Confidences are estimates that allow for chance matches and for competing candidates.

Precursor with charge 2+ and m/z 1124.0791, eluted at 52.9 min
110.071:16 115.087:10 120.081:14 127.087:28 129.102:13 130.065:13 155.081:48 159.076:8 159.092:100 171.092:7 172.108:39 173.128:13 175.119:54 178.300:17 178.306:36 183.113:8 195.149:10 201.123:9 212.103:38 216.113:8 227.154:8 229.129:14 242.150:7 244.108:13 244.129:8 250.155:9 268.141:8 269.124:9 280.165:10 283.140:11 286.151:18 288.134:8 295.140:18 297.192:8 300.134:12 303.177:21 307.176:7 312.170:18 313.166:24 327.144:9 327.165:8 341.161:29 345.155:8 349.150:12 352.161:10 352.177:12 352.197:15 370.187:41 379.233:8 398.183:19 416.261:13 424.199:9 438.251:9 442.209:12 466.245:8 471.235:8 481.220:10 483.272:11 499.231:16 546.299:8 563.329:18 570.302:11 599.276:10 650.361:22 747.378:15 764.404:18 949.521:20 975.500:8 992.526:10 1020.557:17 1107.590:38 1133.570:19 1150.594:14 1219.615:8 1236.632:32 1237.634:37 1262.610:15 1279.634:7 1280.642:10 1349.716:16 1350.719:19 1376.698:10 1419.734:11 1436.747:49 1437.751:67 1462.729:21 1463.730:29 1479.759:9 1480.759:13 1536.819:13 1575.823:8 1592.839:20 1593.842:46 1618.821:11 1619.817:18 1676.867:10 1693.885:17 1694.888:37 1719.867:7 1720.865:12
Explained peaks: no assignments
Proposed peptides: none found
Neutral mass: 2246.144 Da

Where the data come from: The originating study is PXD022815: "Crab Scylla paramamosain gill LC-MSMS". The sample analysed here came from Scylla paramamosain. Label-free proteomics of mud crab gills to study responses to low (5 ppt) and high (33 ppt) salinity compared with 25 ppt control, after 6 hours and 10 days of exposure. Three individuals per group were sampled. The digest was prepared with trypsin. Which instrument and fragmentation? Orbitrap Fusion Lumos and HCD.